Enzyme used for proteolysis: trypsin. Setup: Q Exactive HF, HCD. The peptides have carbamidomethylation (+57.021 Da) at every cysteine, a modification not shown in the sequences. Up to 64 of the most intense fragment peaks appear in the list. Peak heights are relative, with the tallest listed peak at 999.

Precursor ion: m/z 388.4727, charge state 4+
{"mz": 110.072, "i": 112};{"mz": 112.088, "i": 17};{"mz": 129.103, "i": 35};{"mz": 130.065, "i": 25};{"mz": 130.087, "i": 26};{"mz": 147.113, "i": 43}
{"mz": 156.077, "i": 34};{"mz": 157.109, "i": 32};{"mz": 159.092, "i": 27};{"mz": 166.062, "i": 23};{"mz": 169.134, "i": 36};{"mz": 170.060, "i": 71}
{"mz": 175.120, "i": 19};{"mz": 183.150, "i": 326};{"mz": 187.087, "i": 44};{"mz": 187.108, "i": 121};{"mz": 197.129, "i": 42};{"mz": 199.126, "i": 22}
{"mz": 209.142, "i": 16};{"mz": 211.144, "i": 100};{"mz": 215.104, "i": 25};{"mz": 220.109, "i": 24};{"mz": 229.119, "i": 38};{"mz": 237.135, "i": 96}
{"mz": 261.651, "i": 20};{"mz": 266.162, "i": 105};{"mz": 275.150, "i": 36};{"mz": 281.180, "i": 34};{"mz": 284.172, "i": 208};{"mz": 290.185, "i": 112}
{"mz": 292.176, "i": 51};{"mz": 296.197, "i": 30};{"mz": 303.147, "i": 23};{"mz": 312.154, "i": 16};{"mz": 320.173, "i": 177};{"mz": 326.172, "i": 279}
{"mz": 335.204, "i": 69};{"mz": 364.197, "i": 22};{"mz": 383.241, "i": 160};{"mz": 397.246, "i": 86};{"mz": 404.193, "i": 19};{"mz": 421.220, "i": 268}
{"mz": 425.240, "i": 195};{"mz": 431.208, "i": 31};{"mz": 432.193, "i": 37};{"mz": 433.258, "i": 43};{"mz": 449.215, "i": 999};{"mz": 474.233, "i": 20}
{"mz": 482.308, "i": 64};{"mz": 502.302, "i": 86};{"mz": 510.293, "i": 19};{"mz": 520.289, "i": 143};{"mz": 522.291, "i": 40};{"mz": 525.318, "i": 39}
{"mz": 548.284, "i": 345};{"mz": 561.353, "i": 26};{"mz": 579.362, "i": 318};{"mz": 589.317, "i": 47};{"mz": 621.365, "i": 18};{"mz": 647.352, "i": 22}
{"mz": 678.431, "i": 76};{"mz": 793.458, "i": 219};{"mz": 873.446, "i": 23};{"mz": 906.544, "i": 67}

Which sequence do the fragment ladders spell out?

The precursor appears at m/z 388.4727 with charge 4+; its neutral mass is 1549.862 Da.

y series, read from the C-terminus, starting from water plus a proton (19.018):
y1 147.113: +128.095 = K
y2 284.172: +137.059 = H
y3 383.241: +99.069 = V
y4 482.308: +99.067 = V
y5 579.362: +97.054 = P
y6 678.431: +99.069 = V
y7 793.458: +115.027 = D
y8 906.544: +113.086 = L/I
Gap from the last y ion to MH+: 644.32 = a stretch that the mass alone does not identify

The b ladder begins at 1.007 (a proton) and is read from the N-terminus:
b2 320.173: +319.166 = a gap (could be R + Y, in either order)
b3 449.215: +129.042 = E
b4 548.284: +99.069 = V
b? 873.446: +325.162 = a stretch that the mass alone does not identify

The complement of y 906.544 lies 97.05 from b 548.284: P

What the steps support is [319.166 Da]EVPLDVPVVHK; they leave the rest open. Any L could be I.

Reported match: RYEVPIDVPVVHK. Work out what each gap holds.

RY accounts for the 319.166 gap (calc. 319.164).
Peptide mass: 1549.862 Da (calculated).

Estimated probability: 99%
Matched peaks: [(110.072, "immonium H"), (112.088, "immonium R-NH3"), (129.103, "y1-H2O"), (130.087, "y1-NH3"), (147.113, "y1"), (169.134, "internal VP-CO"), (183.150, "internal PI-CO"), (187.108, "internal DV-CO"), (197.129, "internal VP"), (209.142, "internal VH-CO"), (211.144, "internal PI"), (215.104, "internal DV"), (229.119, "internal EV"), (237.135, "internal VH"), (266.162, "y2-H2O"), (284.172, "y2"), (290.185, "y5 2+"), (292.176, "a2"), (296.197, "internal VPV"), (303.147, "b2-NH3"), (312.154, "internal DVP"), (320.173, "b2"), (326.172, "internal EVP"), (335.204, "y9 3+"), (383.241, "y3"), (421.220, "a3"), (425.240, "internal VPID"), (431.208, "b3-H2O"), (432.193, "b3-NH3"), (433.258, "internal PVVH"), (449.215, "b3"), (482.308, "y4"), (502.302, "y9 2+"), (520.289, "a4"), (522.291, "internal PIDVP"), (548.284, "b4"), (579.362, "y5"), (621.365, "internal PIDVPV"), (678.431, "y6"), (793.458, "y7"), (873.446, "b7"), (906.544, "y8")]